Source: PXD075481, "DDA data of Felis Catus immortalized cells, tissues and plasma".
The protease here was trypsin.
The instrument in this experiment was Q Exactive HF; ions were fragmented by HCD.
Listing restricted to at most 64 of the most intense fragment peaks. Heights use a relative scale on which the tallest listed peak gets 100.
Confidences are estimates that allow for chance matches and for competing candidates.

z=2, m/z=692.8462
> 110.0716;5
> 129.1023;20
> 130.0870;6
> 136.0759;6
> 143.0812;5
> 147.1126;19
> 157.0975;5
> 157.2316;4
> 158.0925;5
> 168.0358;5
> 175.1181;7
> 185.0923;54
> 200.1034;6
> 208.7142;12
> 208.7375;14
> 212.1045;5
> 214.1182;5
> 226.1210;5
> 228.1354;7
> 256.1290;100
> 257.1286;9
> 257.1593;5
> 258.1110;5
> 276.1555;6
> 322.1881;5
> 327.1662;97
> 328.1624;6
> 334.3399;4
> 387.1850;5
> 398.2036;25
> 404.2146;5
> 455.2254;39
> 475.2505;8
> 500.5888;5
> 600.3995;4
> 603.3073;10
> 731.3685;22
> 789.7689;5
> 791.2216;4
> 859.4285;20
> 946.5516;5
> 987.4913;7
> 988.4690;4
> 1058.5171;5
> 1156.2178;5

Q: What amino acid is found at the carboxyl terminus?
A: K, lysine.

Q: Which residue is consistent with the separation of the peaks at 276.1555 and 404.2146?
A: Taking the difference yields 128.0591, in agreement with glutamine (Q), residue mass 128.0586.

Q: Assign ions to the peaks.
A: y1 147.1126; y2 276.1555; y3 404.2146; y4 475.2505; y6 603.3073; y8 731.3685; y10 859.4285; y12 987.4913; y13 1058.5171; b2 185.0923; b3 256.1290; b4 327.1662; b5 398.2036; b6 455.2254; y1-H2O 129.1023; y1-NH3 130.0870; y3-NH3 387.1850; a2 157.0975; a3 228.1354; internal AA 143.0812; internal AQ 200.1034; internal AAA 214.1182; internal QE 258.1110; internal GAAQ 328.1624

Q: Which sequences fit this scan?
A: (ac)-AAAAAGAGAGAGAAQEK - confident, 99%

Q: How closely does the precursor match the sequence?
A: That is an error of +2.6 ppm, since the calculated m/z is 692.8444.

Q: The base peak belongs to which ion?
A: The ion at m/z 256.1290 is b3, corresponding to the first 3 residues (AAA), charge 1+.

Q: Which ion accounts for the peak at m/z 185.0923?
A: At m/z 185.0923 the ion is b2, which denotes the first 2 residues (AA), charge 1+.

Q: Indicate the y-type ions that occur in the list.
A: y1, y2, y3, y4, y6, y8, y10, y12 and y13.